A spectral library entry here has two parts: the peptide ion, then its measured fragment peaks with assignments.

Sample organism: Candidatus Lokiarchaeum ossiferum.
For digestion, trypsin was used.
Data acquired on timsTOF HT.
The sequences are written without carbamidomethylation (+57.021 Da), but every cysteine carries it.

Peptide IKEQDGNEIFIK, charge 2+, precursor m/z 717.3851
• 241.093 → 4;
• 242.185 → 9 = b2;
• 248.153 → 3;
• 260.195 → 16 = y2;
• 268.125 → 5;
• 286.133 → 4;
• 286.139 → 6;
• 371.227 → 28 = b3;
• 372.225 → 4;
• 388.258 → 3;
• 407.263 → 36 = y3;
• 499.290 → 4 = b4;
• 500.260 → 6;
• 501.228 → 4 = internal KEQD;
• 520.349 → 8 = y4;
• 561.268 → 3;
• 573.784 → 3;
• 573.791 → 4;
• 574.800 → 5;
• 587.278 → 3;
• 587.794 → 5 = b10 2+;
• 588.288 → 8 = y10-NH3 2+;
• 596.798 → 5 = y10 2+;
• 614.317 → 37 = b5;
• 614.353 → 4;
• 615.328 → 5;
• 649.393 → 6 = y5;
• 652.334 → 8 = y11-NH3 2+;
• 656.242 → 4;
• 660.831 → 13;
• 660.845 → 100 = y11 2+;
• 661.856 → 6;
• 665.845 → 5;
• 666.330 → 4;
• 699.966 → 4;
• 708.380 → 24 = prec-H2O 2+;
• 711.317 → 5;
• 711.658 → 4;
• 722.331 → 4;
• 785.369 → 5 = b7;
• 786.340 → 4;
• 820.459 → 38 = y7;
• 821.446 → 7;
• 822.455 → 8;
• 887.429 → 3;
• 914.425 → 20 = b8;
• 929.418 → 4;
• 935.485 → 32 = y8;
• 1027.517 → 21 = b9;
• 1029.441 → 4;
• 1029.503 → 8;
• 1046.516 → 14 = y9-NH3;
• 1061.487 → 3;
• 1063.516 → 6;
• 1063.545 → 28 = y9;
• 1174.572 → 23 = b10;
• 1175.553 → 6 = y10-NH3;
• 1176.541 → 5;
• 1192.540 → 4;
• 1192.583 → 79 = y10;
• 1193.572 → 9;
• 1287.653 → 12 = b11;
• 1287.686 → 4;
• 1288.639 → 4
Assignment confidence: almost certain